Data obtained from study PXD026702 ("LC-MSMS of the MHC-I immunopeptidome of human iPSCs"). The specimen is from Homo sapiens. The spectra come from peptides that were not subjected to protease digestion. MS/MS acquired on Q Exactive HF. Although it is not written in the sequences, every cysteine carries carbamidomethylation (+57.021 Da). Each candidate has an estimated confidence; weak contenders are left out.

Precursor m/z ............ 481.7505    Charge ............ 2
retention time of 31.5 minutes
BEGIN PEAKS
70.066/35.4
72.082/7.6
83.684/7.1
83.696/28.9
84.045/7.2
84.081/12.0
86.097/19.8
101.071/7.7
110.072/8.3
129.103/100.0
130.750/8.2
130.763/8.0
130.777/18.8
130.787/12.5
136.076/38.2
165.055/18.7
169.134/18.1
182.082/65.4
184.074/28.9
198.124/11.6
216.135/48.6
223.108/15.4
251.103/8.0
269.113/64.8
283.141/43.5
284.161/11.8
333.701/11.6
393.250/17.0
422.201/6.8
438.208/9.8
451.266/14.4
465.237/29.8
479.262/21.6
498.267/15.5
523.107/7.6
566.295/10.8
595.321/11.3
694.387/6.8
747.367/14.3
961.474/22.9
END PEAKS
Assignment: SKPGQPVSY [secure, 99%]
Theoretical neutral mass: 961.4869 Da; Explained intensity: 55%; Cleavages seen: 5 of 8; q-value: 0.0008; Species: Homo sapiens; Observed mass: 961.486 Da; Residues whose order the peaks leave open: S1-K2, P3-Q5
Fragment matches: imm(P) 70.066 | imm(V) 72.082 | imm(Q-NH3) 84.045 | imm(K-NH3) 84.081 | imm(Q) 101.071 | imm(Y) 136.076 | y1+ 182.082 | b2-H2O+ 198.124 | b2+ 216.135 | y2-H2O+ 251.103 | y2+ 269.113 | internal-PGQ 283.141 | internal-PVS 284.161 | y4+ 465.237 | internal-PGQPV 479.262 | b5+ 498.267 | internal-PGQPVS 566.295 | b6+ 595.321 | b7+ 694.387 | y7+ 747.367